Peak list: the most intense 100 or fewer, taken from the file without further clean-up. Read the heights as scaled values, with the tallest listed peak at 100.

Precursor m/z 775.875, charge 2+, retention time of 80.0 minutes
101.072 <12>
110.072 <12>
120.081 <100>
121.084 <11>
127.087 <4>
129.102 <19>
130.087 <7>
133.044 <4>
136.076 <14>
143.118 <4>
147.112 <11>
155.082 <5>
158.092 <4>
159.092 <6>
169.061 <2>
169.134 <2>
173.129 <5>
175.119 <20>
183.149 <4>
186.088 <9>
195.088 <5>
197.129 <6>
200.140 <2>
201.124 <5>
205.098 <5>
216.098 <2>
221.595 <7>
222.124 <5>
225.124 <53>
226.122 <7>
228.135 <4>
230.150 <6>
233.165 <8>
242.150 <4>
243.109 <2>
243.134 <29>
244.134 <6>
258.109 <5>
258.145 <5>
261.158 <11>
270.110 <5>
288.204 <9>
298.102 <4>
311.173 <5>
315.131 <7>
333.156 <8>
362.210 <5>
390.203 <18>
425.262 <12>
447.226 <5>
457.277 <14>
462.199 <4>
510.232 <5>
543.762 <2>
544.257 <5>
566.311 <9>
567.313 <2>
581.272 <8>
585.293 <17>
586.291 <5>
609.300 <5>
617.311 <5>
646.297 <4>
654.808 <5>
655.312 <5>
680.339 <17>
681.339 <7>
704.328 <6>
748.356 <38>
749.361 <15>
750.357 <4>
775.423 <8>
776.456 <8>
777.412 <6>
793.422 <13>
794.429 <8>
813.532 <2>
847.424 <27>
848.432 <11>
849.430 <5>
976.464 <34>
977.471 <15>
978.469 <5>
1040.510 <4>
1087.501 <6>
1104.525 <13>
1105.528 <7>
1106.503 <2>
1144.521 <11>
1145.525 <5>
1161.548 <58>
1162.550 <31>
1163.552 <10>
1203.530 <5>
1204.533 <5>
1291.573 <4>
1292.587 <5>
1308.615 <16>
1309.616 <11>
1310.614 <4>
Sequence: [Acetyl]-SLFGQEVYC[Carbamidomethyl]HLR
Confidence in the match: confident, 99%
PTMs: acetylation on the N-terminus and carbamidomethylation on C9; Elemental formula: C69H103N19O20S; Calculated mass: 1549.7347 Da; Source protein: Cytosolic 10-formyltetrahydrofolate dehydrogenase (ALDH1L1, O75891); Protein positions: 9-20; Taxon: Homo sapiens; Measured neutral mass: 1549.735 Da
Peak identities:
mz,ion
175.119,y1 +R
288.204,y2 +L
425.262,y3 +H
585.293,y4 +C[Carbamidomethyl]
748.356,y5 +Y
847.424,y6 +V
976.464,y7 +E
1104.525,y8 +Q
1161.548,y9 +G
581.272,y9++
1308.615,y10 +F
654.808,y10++
243.134,b2 +[Acetyl]-SL
390.203,b3 +F
447.226,b4 +G
704.328,b6 +QE
158.092,y1-NH3
1087.501,y8-NH3
543.762,y8-H2O++
544.257,y8-NH3++
1144.521,y9-NH3
646.297,y10-NH3++
225.124,b2-H2O
362.210,a3
186.088,int GQ
205.098,int FG
233.165,int LF-CO
258.109,int QE
261.158,int LF
315.131,int GQE
333.156,int FGQ
462.199,int FGQE
101.072,immonium Q
110.072,immonium H
120.081,immonium F
133.044,immonium C(cam)
136.076,immonium Y
121.084,immonium F M+1
586.291,y4 M+1
655.312,y10++ M+1
749.361,y5 M+1
848.432,y6 M+1
849.430,y6 M+2
977.471,y7 M+1
978.469,y7 M+2
1105.528,y8 M+1
1145.525,y9-NH3 M+1
1162.550,y9 M+1
1163.552,y9 M+2
1309.616,y10 M+1
1310.614,y10 M+2

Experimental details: Sample origin: Homo sapiens. The sample: material: liver tissue; method: LC-MS/MS, Q Exactive HF. Fragmentation = HCD.